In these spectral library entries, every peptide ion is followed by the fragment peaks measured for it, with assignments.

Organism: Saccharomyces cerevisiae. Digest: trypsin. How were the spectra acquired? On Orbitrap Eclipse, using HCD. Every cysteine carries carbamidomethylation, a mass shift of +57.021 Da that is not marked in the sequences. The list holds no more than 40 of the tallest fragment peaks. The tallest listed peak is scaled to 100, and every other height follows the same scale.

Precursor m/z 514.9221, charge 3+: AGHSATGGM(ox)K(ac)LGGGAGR
136.076   13
165.055   8
175.119   9 y1
181.565   9
182.082   13
266.125   5 b3
352.187   17
386.158   6
404.169   11
415.710   17
417.221   11 y5
424.205   8
428.226   7
457.216   5 y6-17
473.190   5
474.243   100 y6
491.201   7
525.243   5 b6
542.212   6
560.222   11
578.233   8
587.327   29 y7
639.285   9 b8
641.281   9
649.306   5
659.290   23
676.319   13
677.304   15
694.328   29
733.360   9
739.349   10
743.415   10
757.432   8 y8
783.410   5
786.322   10 b9
803.347   43
830.409   7
847.406   8
892.417   9
956.426   7 b10
Reliability: 99%

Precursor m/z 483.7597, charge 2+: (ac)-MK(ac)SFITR
98.060   5
104.053   11 imm(M)
120.081   4 imm(F)
126.092   75 imm(K(ac)-17)
136.076   2
143.118   4 imm(K(ac))
146.064   13 a1
158.093   2 y1-17
174.059   8 b1
175.120   14 y1
181.561   7
181.572   4
191.085   2
199.108   3
199.181   2
230.151   4 internal-K(ac)S-28
235.109   3 internal-SF
240.135   4 internal-K(ac)S-18
258.146   6 internal-K(ac)S
259.141   7 y2-17
273.089   19
276.168   10 y2
344.165   10 b2
372.224   2 y3-17
389.252   11 y3
391.203   5
397.233   6 y6^2
405.214   3 internal-K(ac)SF
413.186   5 b3-18
420.203   2
453.977   3
474.754   2 p-18^2
536.321   29 y4
605.342   3 y5-18
623.353   100 y5
633.336   3
740.343   5
775.448   4 y6-18
793.458   49 y6
869.383   6
Reliability: 99%

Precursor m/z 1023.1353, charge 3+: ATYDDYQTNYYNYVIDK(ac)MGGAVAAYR
175.120   18 y1
181.564   54
181.573   6
230.115   5 internal-QT
250.119   7 internal-NY-28
268.166   5
278.115   11 internal-NY
286.141   7 internal-DK(ac)
294.953   44
321.156   6 y2-17
338.183   5 y2
399.225   10 internal-IDK(ac)
409.220   12 y3
441.178   8 internal-NYY
474.268   8
480.258   21 y4
511.287   5
579.326   12 y5
650.365   9 y6
660.336   7
707.384   16 y7
752.789   5
764.407   100 y8
789.375   9
819.329   5
895.448   47 y9
902.449   5
1046.516   13
1060.529   14
1065.553   22 y10
1159.601   5
1162.560   5 y11-18
1163.557   5 y11-17
1180.580   43 y11
1218.467   5 b10-17
1235.493   10 b10
1275.643   5
1293.666   37 y12
1392.735   13 y13
1533.733   6
Reliability: 99%

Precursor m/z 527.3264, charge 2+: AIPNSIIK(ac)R
110.071   11
120.081   13
126.091   90 imm(K(ac)-17)
136.076   41
143.118   8 imm(K(ac))
157.134   30 a2
173.129   11 internal-SI-28
175.119   37 y1
181.566   24
201.124   9 internal-SI
211.108   40
212.104   20 internal-PN
257.114   10
279.096   59
282.146   9
312.157   13
345.225   10 y2
365.161   11
367.198   9
383.171   10
393.156   12
411.166   22
416.263   15
426.260   11 y7-18^2
426.752   18 y7-17^2
435.265   100 y7^2
458.310   26 y3
509.202   10
545.306   37
571.394   16 y4
587.344   8
610.369   31
644.364   22
658.427   53 y5
708.369   10
710.395   11
765.925   11
772.470   49 y6
852.493   9 y7-17
869.523   65 y7
Reliability: 99%

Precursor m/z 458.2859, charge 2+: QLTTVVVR
120.081   13
126.092   13
128.082   4
129.066   5
158.093   5 y1-17
173.129   5 internal-TV-28
175.120   31 y1
181.568   9
185.093   5
187.145   5
196.145   36
197.129   30
201.124   5 internal-TV
214.156   29 a2
224.140   18 b2-18
225.124   7 b2-17
242.151   10 b2
257.162   7 y2-17
262.152   6
274.188   12 y2
319.704   7
326.172   8 b3-17
373.257   43 y3
391.199   11
401.223   11
409.210   11
431.763   5
440.275   14
449.281   36 p-18^2
472.326   39 y4
573.373   47 y5
630.395   6
674.421   100 y6
695.357   5
696.359   7
702.457   6
703.383   5
704.384   9
787.505   12 y7
801.437   6
Reliability: 99%

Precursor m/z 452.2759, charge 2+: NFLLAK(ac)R
102.055   14
110.071   58
120.081   95 imm(F)
126.092   40 imm(K(ac)-17)
136.076   23
141.066   34
143.118   18 imm(K(ac))
158.093   14 y1-17
159.077   35
166.062   12
175.120   52 y1
181.566   42
187.072   14
217.098   11
234.124   52 a2
259.141   25
262.119   18 b2
273.135   16
276.168   43
284.104   14
285.136   12
301.130   59
375.203   13 b3
377.172   19
389.252   16
416.262   32 y3
446.273   100
448.199   21
453.966   11
487.194   13
529.346   75 y4
557.305   40
574.332   19
606.269   13
634.262   15
642.430   75 y5
721.400   16
799.483   16
851.441   24
868.467   37
Reliability: 99%